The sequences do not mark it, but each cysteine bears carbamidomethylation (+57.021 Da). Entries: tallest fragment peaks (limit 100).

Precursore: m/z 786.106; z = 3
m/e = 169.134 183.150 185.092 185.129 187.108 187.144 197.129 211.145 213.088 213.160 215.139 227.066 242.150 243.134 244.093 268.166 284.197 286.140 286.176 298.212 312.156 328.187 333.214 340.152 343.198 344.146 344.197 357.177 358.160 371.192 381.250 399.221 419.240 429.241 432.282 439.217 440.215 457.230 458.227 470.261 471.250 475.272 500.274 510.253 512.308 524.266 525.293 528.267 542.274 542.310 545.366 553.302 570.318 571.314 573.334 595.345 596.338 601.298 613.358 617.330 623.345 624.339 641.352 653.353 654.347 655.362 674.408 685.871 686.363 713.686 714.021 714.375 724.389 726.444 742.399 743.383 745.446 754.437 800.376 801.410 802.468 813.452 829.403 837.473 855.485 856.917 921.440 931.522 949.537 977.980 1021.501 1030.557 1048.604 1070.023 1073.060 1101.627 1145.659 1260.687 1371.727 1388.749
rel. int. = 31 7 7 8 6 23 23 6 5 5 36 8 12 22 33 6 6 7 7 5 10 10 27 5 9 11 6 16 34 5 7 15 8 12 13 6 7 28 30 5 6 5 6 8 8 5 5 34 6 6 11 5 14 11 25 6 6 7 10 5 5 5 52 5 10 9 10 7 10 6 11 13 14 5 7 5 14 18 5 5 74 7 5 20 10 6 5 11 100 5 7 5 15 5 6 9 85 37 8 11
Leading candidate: IEDVLAITLQDPVFGAELVSVK
ID confidence: 0.99
Calculated mass: 2355.2937 Da
Source protein: Lon protease (lon, A0A6L9JIZ3)
Protein positions: 763-784
Species: Photorhabdus laumondii
Neutral mass: 2355.296 Da
Assigned peaks:
169.134 → int. PV-CO
185.092 → int. DP-CO
185.129 → int. LA
187.108 → int. VS
197.129 → int. PV
213.088 → int. DP
213.160 → int. VL
215.139 → a2+
242.150 → int. LQ
243.134 → b2+
244.093 → int. QD
268.166 → int. AIT-H2O
284.197 → int. VLA
286.176 → int. AIT
298.212 → int. LAI
312.156 → int. DPV
328.187 → int. DVL
333.214 → y3+
340.152 → b3-H2O+
343.198 → int. TLQ
344.146 → int. EDV
344.197 → int. PVF
357.177 → int. LQD
358.160 → b3+
371.192 → int. GAEL
399.221 → int. DVLA
429.241 → a4+
432.282 → y4+
439.217 → b4-H2O+
440.215 → int. QDPV
457.230 → b4+
458.227 → int. TLQD
475.272 → y9++
545.366 → y5+
570.318 → b5+
571.314 → b5+ isotope
573.334 → y11++
601.298 → int. PVFGAE
613.358 → a6+
623.345 → b6-H2O+
641.352 → b6+
674.408 → y6+
685.871 → y13-H2O++
686.363 → y13-NH3++
726.444 → a7+
745.446 → y7+
754.437 → b7+
802.468 → y8+
837.473 → b8-H2O+
855.485 → b8+
931.522 → y9-H2O+
949.537 → y9+
1048.604 → y10+
1145.659 → y11+
1260.687 → y12+
1371.727 → y13-NH3+
1388.749 → y13+

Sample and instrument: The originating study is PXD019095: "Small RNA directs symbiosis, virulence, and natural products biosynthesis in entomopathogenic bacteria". The biological source of the sample is Photorhabdus laumondii. The sample was digested using trypsin. Note that the instrument was Q Exactive.